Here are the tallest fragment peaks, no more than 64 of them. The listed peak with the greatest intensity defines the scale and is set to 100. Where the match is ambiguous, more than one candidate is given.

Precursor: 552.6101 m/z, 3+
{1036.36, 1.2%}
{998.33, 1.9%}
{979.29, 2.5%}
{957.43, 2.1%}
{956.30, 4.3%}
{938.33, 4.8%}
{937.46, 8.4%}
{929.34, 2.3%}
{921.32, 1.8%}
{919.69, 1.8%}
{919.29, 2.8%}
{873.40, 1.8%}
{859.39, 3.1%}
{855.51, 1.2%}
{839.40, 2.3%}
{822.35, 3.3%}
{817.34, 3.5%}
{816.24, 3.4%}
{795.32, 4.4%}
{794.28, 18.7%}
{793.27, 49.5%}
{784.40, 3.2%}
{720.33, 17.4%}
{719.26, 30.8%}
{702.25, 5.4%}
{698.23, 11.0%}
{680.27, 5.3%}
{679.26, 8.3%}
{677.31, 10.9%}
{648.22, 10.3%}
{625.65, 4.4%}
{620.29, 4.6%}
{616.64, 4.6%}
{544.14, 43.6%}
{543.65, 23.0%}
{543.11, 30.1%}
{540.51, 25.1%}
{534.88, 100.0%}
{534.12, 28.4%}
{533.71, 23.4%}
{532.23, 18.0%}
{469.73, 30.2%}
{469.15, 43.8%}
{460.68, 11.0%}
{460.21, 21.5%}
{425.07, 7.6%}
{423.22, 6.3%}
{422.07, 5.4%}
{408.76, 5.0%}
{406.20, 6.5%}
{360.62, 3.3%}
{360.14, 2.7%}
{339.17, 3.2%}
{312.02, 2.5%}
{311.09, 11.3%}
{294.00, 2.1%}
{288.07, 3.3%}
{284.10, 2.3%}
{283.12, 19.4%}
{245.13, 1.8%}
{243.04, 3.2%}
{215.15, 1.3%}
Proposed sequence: LEEEFAPYGTITSAK
Assignment confidence: very high
Runners-up: none in contention
Molecular formula: C75H114N16O26 | Monoisotopic mass: 1654.8090 Da | Bonds covered: 7 of 14 | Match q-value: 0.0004 | Order taken from the database: L1-E2, E3-F5, T10-I11, T12-K15
Fragment assignments: 406.20 y4, 620.29 y6, 311.09 y6(2+), 677.31 y7, 339.17 y7(2+), 937.46 y9, 469.15 y9(2+), 243.04 b2, 648.22 b5, 719.26 b6, 816.24 b7, 408.76 b7(2+), 979.29 b8, 1036.36 b9, 625.65 b11(2+), 288.07 y3-NH3, 822.35 y8-H2O, 460.21 y9-H2O(2+), 698.23 y13-H2O(2+), 720.33 b6+i, 938.33 y9+i

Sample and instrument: The sample material stems from Saccharomyces cerevisiae. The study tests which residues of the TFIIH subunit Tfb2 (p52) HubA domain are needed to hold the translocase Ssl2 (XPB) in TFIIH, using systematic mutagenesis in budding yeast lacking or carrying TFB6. Recorded for this sample: material: Rad3-protein A immunoprecipitate (TFIIH) from whole-cell extract; medium: CSM minus leucine; extract: IgG pull-down, TEV elution, trypsin digest. Protease used: trypsin. The measurements were made on Orbitrap Eclipse. Fragments were measured at unit resolution, so match them within 0.5 m/z.